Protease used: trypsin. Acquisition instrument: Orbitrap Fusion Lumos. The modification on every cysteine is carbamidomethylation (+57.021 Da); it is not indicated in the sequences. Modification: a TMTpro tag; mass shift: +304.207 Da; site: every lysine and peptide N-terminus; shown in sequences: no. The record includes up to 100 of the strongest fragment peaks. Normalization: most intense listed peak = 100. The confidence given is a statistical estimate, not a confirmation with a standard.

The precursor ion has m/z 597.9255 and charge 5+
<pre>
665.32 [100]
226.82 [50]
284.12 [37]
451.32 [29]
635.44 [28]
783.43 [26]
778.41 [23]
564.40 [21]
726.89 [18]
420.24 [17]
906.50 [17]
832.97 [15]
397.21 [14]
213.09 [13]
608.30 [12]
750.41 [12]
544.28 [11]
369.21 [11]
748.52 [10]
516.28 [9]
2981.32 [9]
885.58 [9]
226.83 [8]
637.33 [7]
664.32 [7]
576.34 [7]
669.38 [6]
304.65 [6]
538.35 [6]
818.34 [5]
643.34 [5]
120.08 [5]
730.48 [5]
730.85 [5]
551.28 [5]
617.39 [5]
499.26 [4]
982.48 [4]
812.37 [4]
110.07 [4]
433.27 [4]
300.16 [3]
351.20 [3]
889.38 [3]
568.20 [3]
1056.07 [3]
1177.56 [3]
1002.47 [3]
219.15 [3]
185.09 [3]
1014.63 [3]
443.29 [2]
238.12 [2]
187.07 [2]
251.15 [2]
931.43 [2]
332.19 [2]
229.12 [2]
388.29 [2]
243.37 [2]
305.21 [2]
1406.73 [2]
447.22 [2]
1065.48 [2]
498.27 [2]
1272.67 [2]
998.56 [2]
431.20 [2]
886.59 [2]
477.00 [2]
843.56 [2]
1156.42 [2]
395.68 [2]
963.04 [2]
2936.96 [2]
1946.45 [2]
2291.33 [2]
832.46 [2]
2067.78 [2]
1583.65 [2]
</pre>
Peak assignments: 451.32 y1, 564.40 y2, 635.44 y3, 748.52 y4, 885.58 y5, 443.29 y5^2+, 1014.63 y6, 576.34 y7^2+, 669.38 y9^2+, 726.89 y10^2+, 783.43 y11^2+, 832.97 y12^2+, 906.50 y13^2+, 963.04 y14^2+, 998.56 y15^2+, 1056.07 y16^2+, 420.24 b1, 551.28 b2, 608.30 b3, 665.32 b4, 778.41 b5, 637.33 a4, 750.41 a5, 185.09 int(PD-CO), 187.07 int(DA), 213.09 int(PD), 229.12 int(ID), 251.15 int(HI), 284.12 int(PDA), 300.16 int(DAL), 332.19 int(ALF), 397.21 int(LPDA), 447.22 int(DALF), 544.28 int(PDALF), 643.34 int(PDALFV), 110.07 imm H, 120.08 imm F, 305.21 tag ion
Matches:
* DMGGLPDALFVIDADHEHIAIK | 0.99
Molecular formula: C122[13C]14H215N29[15N]4O39S | Theoretical neutral mass: 2984.5927 Da | Bond coverage: 20 of 21 | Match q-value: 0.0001 | Residues the ladder does not order: A14-D15